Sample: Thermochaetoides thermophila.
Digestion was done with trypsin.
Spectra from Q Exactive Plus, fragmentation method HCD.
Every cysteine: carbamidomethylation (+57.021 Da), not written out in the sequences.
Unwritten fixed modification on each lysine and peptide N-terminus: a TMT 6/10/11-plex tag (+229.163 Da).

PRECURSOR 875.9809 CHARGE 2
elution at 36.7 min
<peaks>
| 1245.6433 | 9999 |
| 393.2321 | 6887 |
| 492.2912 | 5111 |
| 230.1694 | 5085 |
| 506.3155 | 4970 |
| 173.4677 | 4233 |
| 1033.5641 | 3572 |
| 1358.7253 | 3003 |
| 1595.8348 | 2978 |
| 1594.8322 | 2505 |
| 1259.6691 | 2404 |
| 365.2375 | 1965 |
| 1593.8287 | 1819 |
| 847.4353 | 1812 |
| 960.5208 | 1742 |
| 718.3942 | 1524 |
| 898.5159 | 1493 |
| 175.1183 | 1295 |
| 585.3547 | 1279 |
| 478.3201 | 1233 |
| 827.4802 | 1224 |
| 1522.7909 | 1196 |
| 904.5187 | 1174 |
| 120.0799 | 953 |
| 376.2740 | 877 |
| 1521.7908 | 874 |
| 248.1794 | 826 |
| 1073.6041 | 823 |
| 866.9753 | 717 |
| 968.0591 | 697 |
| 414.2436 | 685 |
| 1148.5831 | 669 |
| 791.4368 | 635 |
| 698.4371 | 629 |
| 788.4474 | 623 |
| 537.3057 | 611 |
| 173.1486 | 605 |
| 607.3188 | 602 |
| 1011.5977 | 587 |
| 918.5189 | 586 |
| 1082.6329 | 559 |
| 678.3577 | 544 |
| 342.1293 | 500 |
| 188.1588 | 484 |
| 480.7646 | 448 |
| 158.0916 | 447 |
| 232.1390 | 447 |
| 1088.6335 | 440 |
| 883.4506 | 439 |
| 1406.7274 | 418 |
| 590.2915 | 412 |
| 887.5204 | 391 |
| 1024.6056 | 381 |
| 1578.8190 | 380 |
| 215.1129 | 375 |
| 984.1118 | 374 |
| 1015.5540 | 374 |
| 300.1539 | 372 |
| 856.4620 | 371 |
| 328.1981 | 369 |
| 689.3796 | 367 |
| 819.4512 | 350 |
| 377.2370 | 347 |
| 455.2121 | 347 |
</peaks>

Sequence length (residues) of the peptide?
A total of 13 residues.

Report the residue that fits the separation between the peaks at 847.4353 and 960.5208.
For a gap of 113.0855, the match is leucine or isoleucine (L/I), with residue mass 113.0841.

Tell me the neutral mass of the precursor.
1749.947 Da, calculated as (m/z − 1.00728) × 2.

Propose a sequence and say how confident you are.
1) YLPDELLADFIGR	0.99

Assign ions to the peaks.
120.0799 is immonium F | 158.0916 is y1-NH3 | 175.1183 is y1 | 215.1129 is y2-NH3 | 230.1694 is intact tag | 232.1390 is y2 | 300.1539 is internal-LAD | 328.1981 is y3-NH3 | 342.1293 is internal-PDE | 365.2375 is a1 | 393.2321 is b1 | 455.2121 is internal-LPDE | 478.3201 is a2 | 492.2912 is y4 | 506.3155 is b2 | 585.3547 is b3-H2O | 590.2915 is y5-NH3 | 607.3188 is y5 | 678.3577 is y6 | 718.3942 is b4 | 791.4368 is y7 | 847.4353 is b5 | 866.9753 is precursor-H2O++ | 904.5187 is y8 | 960.5208 is b6 | 1015.5540 is y9-H2O | 1033.5641 is y9 | 1073.6041 is b7 | 1148.5831 is y10 | 1245.6433 is y11 | 1259.6691 is b9 | 1358.7253 is y12 | 1406.7274 is b10

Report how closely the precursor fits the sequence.
Theory gives m/z 875.9825; the error is then -1.8 ppm.

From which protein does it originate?
Putative TATA binding protein interacting protein (CTHT_0027780, G0S784, Chaetomium thermophilum), residues 231 to 243.

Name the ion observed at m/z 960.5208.
m/z 960.5208 is labelled b6, which refers to the first 6 residues (YLPDEL), charge 1+.